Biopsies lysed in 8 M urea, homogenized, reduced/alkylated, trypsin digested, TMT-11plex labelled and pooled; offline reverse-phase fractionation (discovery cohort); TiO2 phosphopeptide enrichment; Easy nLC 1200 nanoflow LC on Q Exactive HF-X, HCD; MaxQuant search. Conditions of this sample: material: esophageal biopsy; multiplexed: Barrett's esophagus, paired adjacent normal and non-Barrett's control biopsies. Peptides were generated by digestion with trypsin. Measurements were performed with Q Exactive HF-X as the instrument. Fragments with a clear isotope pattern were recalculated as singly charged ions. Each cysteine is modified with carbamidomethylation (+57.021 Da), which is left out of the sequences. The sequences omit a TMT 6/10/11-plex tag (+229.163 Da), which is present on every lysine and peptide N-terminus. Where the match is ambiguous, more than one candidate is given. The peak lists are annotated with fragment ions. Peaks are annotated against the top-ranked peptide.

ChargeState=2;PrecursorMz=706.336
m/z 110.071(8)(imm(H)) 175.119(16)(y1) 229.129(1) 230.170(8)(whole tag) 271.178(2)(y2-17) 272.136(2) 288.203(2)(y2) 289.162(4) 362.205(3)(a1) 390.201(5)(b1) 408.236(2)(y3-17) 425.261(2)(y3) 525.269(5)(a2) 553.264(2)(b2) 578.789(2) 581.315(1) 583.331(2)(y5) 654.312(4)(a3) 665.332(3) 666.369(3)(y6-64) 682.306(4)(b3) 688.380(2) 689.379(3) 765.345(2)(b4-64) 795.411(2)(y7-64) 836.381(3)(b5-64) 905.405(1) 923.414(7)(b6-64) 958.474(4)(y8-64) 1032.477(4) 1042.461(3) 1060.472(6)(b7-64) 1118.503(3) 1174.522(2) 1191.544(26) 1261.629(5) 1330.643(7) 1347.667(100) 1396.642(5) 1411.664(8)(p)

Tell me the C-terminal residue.
Arginine (R)

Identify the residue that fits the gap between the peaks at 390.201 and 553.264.
The residue matching the gap of 163.063 is tyrosine (Y), residue mass 163.063.

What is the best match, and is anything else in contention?
CYEM[+15.9949]ASHLR, 0.99